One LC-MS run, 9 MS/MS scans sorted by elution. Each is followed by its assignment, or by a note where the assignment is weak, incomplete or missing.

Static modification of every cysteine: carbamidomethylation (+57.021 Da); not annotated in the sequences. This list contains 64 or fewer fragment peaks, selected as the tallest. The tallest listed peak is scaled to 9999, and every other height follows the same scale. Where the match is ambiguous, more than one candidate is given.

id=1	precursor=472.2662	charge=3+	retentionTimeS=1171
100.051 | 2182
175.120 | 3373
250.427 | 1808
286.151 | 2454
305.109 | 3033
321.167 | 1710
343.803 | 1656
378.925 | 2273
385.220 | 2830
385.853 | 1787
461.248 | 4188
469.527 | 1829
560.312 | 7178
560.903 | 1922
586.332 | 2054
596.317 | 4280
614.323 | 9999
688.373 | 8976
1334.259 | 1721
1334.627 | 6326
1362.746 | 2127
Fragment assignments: y(1) (175.120), y(4) (461.248), y(5) (560.312), y(6) (688.373), b(3) (385.220), b(5) (614.323), y(2)-NH3 (286.151), b(5)-H2O (596.317), a(5) (586.332)
Leading candidate: RLDQTIQVSAQR, 99%
Chemical formula: C58H103N21O20 | Error: +5.6 ppm | Protein's organism: Sordaria macrospora

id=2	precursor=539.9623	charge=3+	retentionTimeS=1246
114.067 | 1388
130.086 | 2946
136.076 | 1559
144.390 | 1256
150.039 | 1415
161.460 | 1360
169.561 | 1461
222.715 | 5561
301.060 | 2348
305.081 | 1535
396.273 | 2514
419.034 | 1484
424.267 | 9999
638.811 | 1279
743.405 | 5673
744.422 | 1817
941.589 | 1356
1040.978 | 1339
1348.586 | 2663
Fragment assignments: y(6) (743.405), b(4) (424.267), a(4) (396.273)
Leading candidate: RGPLPPQEPTEQIR, 60%

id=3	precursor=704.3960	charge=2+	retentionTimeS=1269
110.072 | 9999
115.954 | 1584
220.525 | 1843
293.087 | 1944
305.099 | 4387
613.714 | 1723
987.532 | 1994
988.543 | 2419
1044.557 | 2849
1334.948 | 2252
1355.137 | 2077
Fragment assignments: y(8) (987.532), y(9) (1044.557), immonium H (110.072), y(8) 13C (988.543)
Leading candidate: ILHGYHVQITAR, 60%

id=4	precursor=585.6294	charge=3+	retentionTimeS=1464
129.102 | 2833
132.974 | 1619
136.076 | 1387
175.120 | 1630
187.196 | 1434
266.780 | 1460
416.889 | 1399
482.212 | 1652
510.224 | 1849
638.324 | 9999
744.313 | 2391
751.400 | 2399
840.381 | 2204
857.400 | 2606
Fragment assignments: y(5) (638.324), y(6) (751.400), b(7) (744.313), b(8) (857.400), y(1)-H2O (129.102), b(8)-NH3 (840.381), immonium Y (136.076)
Leading candidate: KADNEGELFIGYDRK, 90%
Chemical formula: C77H119N21O26 | Error: +1.6 ppm | Protein's organism: Sordaria macrospora

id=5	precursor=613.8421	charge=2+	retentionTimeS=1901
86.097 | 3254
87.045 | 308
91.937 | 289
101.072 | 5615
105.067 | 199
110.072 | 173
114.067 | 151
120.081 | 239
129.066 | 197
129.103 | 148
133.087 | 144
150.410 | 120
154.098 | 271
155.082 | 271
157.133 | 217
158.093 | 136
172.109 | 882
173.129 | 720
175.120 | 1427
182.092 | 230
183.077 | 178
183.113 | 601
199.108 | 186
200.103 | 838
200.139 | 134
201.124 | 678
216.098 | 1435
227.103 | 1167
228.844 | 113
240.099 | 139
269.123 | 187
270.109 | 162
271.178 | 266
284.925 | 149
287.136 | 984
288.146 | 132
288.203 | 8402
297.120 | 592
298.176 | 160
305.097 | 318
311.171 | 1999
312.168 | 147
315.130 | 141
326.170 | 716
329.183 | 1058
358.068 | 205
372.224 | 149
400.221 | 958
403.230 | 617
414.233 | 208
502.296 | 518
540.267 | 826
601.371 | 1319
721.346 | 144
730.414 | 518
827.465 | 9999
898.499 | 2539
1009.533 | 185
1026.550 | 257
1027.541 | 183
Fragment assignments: y(1) (175.120), y(2) (288.203), y(3) (403.230), y(4) (502.296), y(5) (601.371), y(6) (730.414), y(7) (827.465), y(7)++ (414.233), y(8) (898.499), y(9) (1026.550), b(2) (201.124), b(3) (329.183), b(4) (400.221), y(1)-NH3 (158.093), y(2)-NH3 (271.178), y(9)-NH3 (1009.533), b(2)-H2O (183.113), b(3)-H2O (311.171), a(2) (173.129), a(4) (372.224), int(QA-CO) (172.109), int(PE-CO) (199.108), int(QA) (200.103), int(SQ) (216.098), int(PE) (227.103), int(SQA-H2O) (269.123), int(SQA) (287.136), int(PEV) (326.170), int(PEVVD) (540.267), immonium L/I (86.097), immonium Q (101.072)
Leading candidate: LSQAPEVVDIR, 99%
Chemical formula: C53H91N15O18 | Error: +2.4 ppm | Protein's organism: Sordaria macrospora

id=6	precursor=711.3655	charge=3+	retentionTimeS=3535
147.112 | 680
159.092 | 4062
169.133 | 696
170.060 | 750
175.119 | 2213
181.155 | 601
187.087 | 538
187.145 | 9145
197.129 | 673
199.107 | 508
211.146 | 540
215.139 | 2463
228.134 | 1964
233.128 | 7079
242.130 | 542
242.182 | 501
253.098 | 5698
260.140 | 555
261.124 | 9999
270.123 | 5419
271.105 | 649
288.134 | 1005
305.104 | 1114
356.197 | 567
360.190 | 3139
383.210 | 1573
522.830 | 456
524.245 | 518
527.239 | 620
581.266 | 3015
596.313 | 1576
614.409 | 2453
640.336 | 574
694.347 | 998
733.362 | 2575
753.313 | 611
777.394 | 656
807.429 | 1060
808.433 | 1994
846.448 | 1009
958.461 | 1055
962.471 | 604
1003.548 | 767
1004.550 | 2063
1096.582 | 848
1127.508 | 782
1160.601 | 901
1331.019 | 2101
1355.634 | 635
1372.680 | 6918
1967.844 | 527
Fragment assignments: y(1) (147.112), y(5) (596.313), y(6) (733.362), y(7) (846.448), y(10) (1160.601), y(12) (1372.680), b(2) (288.134), y(12)-NH3 (1355.634), b(2)-H2O (270.123), b(3)-H2O (383.210), a(2) (260.140), int(PYV) (360.190), immonium W (159.092)
Leading candidate: WTLPYVPDSNLLHGQTYK, 90%
Chemical formula: C100H146N24O28 | Error: +0.4 ppm | Protein's organism: Sordaria macrospora

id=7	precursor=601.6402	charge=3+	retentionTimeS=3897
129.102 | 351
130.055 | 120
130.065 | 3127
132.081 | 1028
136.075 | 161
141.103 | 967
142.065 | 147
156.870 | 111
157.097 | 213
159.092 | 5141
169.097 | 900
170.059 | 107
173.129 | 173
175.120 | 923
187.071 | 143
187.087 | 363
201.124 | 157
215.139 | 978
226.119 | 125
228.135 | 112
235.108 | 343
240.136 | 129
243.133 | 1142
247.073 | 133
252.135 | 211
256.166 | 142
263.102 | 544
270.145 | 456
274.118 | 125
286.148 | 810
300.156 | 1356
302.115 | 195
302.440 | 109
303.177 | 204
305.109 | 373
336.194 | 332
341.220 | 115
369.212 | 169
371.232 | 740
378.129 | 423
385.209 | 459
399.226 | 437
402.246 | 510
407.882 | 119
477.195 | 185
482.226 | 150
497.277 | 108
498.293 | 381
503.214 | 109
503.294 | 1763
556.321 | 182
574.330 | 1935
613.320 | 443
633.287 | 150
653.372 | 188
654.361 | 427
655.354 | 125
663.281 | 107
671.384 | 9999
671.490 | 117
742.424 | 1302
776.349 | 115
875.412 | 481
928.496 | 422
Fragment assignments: y(1) (175.120), y(2) (303.177), y(3) (402.246), y(4) (503.294), y(5) (574.330), y(6) (671.384), y(6)++ (336.194), y(7) (742.424), y(8) (928.496), b(2) (243.133), b(3) (300.156), b(4) (399.226), b(5) (498.293), b(6) (613.320), b(8) (875.412), y(2)-NH3 (286.148), y(5)-H2O (556.321), y(6)-H2O (653.372), y(6)-NH3 (654.361), a(2) (215.139), int(GV-CO) (129.102), int(AP-CO) (141.103), int(GV) (157.097), int(AP) (169.097), int(TV-CO) (173.129), int(EG) (187.071), int(TV) (201.124), int(VQ) (228.135), int(DF-CO) (235.108), int(APA) (240.136), int(PAT-H2O) (252.135), int(GVV) (256.166), int(DF) (263.102), int(PAT) (270.145), int(DW-CO) (274.118), int(DW) (302.115), int(PATV) (369.212), int(DFD) (378.129), int(EGVV) (385.209), int(VDFD) (477.195), immonium W (159.092)
Leading candidate: IEGVVDFDWAPATVQR, 99%
Chemical formula: C82H123N21O25 | Error: -0.6 ppm | Protein's organism: Sordaria macrospora

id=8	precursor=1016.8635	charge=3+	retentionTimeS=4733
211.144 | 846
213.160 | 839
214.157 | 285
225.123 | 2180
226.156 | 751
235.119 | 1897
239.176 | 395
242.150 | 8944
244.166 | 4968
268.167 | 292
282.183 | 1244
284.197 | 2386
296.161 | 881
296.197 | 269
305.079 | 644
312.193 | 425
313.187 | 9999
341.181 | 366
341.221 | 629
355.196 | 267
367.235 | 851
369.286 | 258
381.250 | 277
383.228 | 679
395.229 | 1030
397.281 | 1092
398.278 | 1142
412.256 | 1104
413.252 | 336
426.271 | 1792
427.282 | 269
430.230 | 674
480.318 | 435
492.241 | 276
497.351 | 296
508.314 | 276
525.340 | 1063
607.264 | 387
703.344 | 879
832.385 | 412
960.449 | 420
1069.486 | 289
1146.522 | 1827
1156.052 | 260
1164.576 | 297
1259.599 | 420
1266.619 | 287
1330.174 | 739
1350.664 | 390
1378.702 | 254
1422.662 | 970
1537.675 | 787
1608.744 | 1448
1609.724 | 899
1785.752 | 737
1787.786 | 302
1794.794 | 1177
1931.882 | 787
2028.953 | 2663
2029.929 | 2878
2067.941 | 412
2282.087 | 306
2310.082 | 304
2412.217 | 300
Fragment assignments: y(2) (244.166), y(4) (430.230), y(6) (703.344), y(7) (832.385), y(8) (960.449), y(9) (1146.522), y(10) (1259.599), y(11) (1422.662), y(12) (1537.675), y(13) (1608.744), y(14) (1794.794), y(15) (1931.882), y(16) (2028.953), y(19) (2310.082), b(2) (242.150), b(3) (313.187), b(4) (426.271), b(5) (525.340), y(2)-H2O (226.156), y(3)-H2O (355.196), b(2)-NH3 (225.123), b(3)-NH3 (296.161), b(5)-NH3 (508.314), b(23)-NH3++ (1330.174), a(2) (214.157), a(4) (398.278), int(PI) (211.144), int(LV) (213.160), int(PH) (235.119), int(PIA) (282.183), int(ALV) (284.197), int(ITP) (312.193), int(TPIA) (383.228), int(ALVI) (397.281), int(QALV) (412.256), int(PHWAD) (607.264)
Leading candidate: LQALVITPIAPHWADYIWQECLGEPK, 99%
Chemical formula: C143H214N34O38S | Error: +3.5 ppm | Protein's organism: Sordaria macrospora

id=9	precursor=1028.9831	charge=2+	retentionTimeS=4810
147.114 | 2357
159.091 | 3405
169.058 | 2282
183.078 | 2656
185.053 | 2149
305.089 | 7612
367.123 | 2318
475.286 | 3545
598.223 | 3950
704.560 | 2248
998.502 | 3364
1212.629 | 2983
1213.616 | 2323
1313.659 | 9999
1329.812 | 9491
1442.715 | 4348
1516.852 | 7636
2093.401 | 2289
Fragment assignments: y(1) (147.114), y(4) (475.286), y(8) (998.502), y(10) (1212.629), y(11) (1313.659), y(12) (1442.715), b(2)-NH3 (183.078), b(5)-NH3 (598.223), immonium W (159.091)
Leading candidate: QADNWETTLDNFFTNIK, 90%
Chemical formula: C92H133N23O31 | Error: -1.0 ppm | Protein's organism: Sordaria macrospora

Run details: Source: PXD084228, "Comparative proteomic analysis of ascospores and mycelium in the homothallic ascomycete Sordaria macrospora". The biological source of the sample is Sordaria macrospora. Experimental condition: genotype: wild type; medium: SWG medium. Proteolysis: trypsin. Setup: Q Exactive HF, HCD.